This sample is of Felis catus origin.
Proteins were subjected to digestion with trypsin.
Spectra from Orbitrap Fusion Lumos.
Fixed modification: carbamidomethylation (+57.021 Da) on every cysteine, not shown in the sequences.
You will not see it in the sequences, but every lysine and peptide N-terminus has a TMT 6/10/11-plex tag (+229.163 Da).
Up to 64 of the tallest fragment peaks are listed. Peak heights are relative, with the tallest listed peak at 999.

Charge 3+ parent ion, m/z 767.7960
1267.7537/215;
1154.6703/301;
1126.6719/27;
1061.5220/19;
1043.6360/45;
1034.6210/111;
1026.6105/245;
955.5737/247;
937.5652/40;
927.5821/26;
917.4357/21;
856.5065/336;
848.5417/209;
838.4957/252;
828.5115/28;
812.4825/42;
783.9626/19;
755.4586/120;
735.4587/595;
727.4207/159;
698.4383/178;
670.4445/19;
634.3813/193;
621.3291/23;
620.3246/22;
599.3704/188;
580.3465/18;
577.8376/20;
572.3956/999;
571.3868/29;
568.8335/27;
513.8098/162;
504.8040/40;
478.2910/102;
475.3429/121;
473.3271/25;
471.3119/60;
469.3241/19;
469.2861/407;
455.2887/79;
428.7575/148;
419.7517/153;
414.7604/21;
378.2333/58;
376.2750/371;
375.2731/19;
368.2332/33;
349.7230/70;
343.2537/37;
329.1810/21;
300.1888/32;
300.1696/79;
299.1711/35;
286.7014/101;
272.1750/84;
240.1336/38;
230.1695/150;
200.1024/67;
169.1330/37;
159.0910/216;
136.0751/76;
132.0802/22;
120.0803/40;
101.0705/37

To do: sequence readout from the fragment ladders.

Converting the precursor at m/z 767.7960 (3+) to neutral mass gives 2300.366 Da.

y-ion ladder, read starting at the C-terminus, from H2O plus a proton (19.018):
y1 376.2750: +357.2572 = K(+229.16)
y2 475.3429: +99.0679 = V
y3 572.3956: +97.0527 = P
y4 735.4587: +163.0631 = Y
y5 848.5417: +113.0830 = L/I
y6 1034.6210: +186.0793 = W
Step from the last y ion to MH+: 1266.75 = an unread stretch

We read the b series from the N-terminus, starting from a proton (1.007):
b1 343.2537: +342.2464 = L/I with the terminal +229.16
b2 471.3119: +128.0582 = Q
b3 599.3704: +128.0585 = Q
b4 698.4383: +99.0679 = V
b5 755.4586: +57.0203 = G
b6 856.5065: +101.0479 = T
b7 955.5737: +99.0672 = V
b8 1026.6105: +71.0368 = A
b9 1154.6703: +128.0598 = Q
b10 1267.7537: +113.0834 = L/I

Answer: the peptide is LQQVGTVAQLWIYPVK, with calculated mass 2300.366 Da. These steps cannot tell L from I.

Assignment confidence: 0.99
Identified fragments: [(101.0705, "immonium Q"), (136.0751, "immonium Y"), (159.0910, "immonium W"), (200.1024, "internal-AQ"), (230.1695, "whole tag"), (272.1750, "internal-LW-CO"), (286.7014, "y(3) 2+"), (299.1711, "internal-VAQ"), (300.1696, "internal-LW"), (329.1810, "internal-GTVA"), (343.2537, "b(1)"), (368.2332, "y(4) 2+"), (376.2750, "y(1)"), (471.3119, "b(2)"), (475.3429, "y(2)"), (572.3956, "y(3)"), (599.3704, "b(3)"), (670.4445, "a(4)"), (698.4383, "b(4)"), (735.4587, "y(4)"), (755.4586, "b(5)"), (828.5115, "a(6)"), (838.4957, "b(6)-H2O"), (848.5417, "y(5)"), (856.5065, "b(6)"), (927.5821, "a(7)"), (937.5652, "b(7)-H2O"), (955.5737, "b(7)"), (1026.6105, "b(8)"), (1034.6210, "y(6)"), (1126.6719, "a(9)"), (1154.6703, "b(9)"), (1267.7537, "b(10)")]